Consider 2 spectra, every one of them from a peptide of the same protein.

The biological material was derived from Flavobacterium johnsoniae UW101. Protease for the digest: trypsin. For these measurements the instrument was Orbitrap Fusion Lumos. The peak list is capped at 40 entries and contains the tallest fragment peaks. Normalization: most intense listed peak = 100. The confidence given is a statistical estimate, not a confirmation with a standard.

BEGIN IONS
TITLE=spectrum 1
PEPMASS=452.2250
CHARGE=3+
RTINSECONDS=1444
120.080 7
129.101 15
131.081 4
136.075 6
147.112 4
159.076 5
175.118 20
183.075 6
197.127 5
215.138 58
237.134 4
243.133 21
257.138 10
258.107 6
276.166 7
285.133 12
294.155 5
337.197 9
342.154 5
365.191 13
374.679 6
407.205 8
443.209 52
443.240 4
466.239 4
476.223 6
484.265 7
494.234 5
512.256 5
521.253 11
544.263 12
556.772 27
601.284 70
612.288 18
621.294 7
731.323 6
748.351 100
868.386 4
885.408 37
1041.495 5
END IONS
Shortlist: {"LEAGVHFGHMTR": "99%"}
Explained peaks: 175.118 [y1], 276.166 [y2], 407.205 [y3], 544.263 [y4], 601.284 [y5], 748.351 [y6], 374.679 [y6++], 885.408 [y7], 443.209 [y7++], 1041.495 [y9], 521.253 [y9++], 556.772 [y10++], 621.294 [y11++], 243.133 [b2], 731.323 [y6-NH3], 868.386 [y7-NH3], 612.288 [y11-H2O++], 215.138 [a2], 237.134 [int(VH)], 257.138 [int(HF-CO)], 258.107 [int(EAG)], 285.133 [int(HF)], 294.155 [int(GVH)], 342.154 [int(HFG)], 365.191 [int(AGVH)], 120.080 [imm(F)]

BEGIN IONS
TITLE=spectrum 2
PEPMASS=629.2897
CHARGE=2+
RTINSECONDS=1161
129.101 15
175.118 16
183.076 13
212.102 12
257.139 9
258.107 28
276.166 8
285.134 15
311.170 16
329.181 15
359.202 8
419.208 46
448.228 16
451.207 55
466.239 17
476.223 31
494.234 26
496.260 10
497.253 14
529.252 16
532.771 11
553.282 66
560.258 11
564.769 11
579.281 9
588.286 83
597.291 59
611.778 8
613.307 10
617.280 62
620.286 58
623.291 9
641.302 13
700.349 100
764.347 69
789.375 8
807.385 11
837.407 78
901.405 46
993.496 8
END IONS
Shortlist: {"EAGVHFGHM(ox)TR": "90%", "EAGVHFGH(ox)MTR": "5%"}
Too few site-determining ions to place the modification firmly.
Explained peaks, taking the likeliest candidate: 175.118 [y1], 276.166 [y2], 560.258 [y4], 617.280 [y5], 764.347 [y6], 901.405 [y7], 451.207 [y7++], 529.252 [y9++], 564.769 [y10++], 258.107 [b3], 494.234 [b5], 641.302 [b6], 359.202 [y3-CH4SO], 496.260 [y4-CH4SO], 553.282 [y5-CH4SO], 700.349 [y6-CH4SO], 837.407 [y7-CH4SO], 419.208 [y7-CH4SO++], 993.496 [y9-CH4SO], 497.253 [y9-CH4SO++], 532.771 [y10-CH4SO++], 183.076 [b2-H2O], 476.223 [b5-H2O], 623.291 [b6-H2O], 466.239 [a5], 613.307 [a6], 597.291 [parent-CH4SO++], 620.286 [parent-H2O++], 257.139 [int(HF-CO)], 285.134 [int(HF)]

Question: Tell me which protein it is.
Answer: Small ribosomal subunit protein uS2 (rpsB, A5FJG9).

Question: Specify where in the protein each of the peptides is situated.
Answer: LEAGVHFGHMTR (11-22), EAGVHFGHMTR (12-22).

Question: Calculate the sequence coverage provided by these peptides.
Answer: 12 of 254 residues; coverage 5%.